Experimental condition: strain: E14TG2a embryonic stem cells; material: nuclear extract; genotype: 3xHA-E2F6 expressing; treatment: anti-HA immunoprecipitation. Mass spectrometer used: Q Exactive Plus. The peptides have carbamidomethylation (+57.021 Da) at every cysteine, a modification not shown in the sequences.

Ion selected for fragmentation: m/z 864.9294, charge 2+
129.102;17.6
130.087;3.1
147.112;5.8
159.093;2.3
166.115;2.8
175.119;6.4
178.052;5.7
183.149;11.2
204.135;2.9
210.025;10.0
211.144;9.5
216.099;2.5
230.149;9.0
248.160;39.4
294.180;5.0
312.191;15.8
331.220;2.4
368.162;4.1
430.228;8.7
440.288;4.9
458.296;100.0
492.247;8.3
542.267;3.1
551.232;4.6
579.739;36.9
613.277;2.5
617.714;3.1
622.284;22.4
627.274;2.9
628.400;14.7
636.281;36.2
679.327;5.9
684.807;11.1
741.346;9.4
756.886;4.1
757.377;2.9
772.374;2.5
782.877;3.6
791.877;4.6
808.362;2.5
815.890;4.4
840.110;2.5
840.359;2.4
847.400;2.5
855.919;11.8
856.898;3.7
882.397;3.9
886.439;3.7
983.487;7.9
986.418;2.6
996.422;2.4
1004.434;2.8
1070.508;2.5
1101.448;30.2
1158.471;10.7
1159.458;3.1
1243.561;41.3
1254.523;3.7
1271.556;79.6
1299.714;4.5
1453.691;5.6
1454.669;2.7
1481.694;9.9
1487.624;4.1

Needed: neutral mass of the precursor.
It is 1727.844 Da, since (m/z − 1.00728) × 2 gives that value.

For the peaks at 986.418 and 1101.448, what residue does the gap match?
The gap equals 115.030 and corresponds to aspartate (D), which has a residue mass of 115.027.

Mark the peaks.
147.112 is y1, 248.160 is y2, 458.296 is y4, 628.400 is y6, 542.267 is b5, 679.327 is b6, 986.418 is b8, 1101.448 is b9, 551.232 is b9++, 1158.471 is b10, 579.739 is b10++, 1271.556 is b11, 636.281 is b11++, 684.807 is b12++, 1481.694 is b13, 741.346 is b13++, 791.877 is b14++, 129.102 is y1-H2O, 130.087 is y1-NH3, 230.149 is y2-H2O, 440.288 is y4-H2O, 1254.523 is b11-NH3, 627.274 is b11-H2O++, 1243.561 is a11, 1453.691 is a13, 855.919 is precursor-H2O++, 183.149 is int(IP-CO), 211.144 is int(IP), 294.180 is int(PIT-H2O), 312.191 is int(PIT), 1159.458 is b10 isotope

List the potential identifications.
1. AANREHCFDGIPITK | 99%

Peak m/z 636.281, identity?
The ion b11++ gives the peak at m/z 636.281; it corresponds to the first 11 residues (AANREHCFDGI), charge 2+.

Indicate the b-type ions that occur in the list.
b5, b6, b8, b9, b10, b11, b12, b13 and b14.

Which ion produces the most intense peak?
The ion at m/z 458.296 is y4, corresponding to the last 4 residues (PITK), charge 1+.

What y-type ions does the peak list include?
y1, y2, y4 and y6.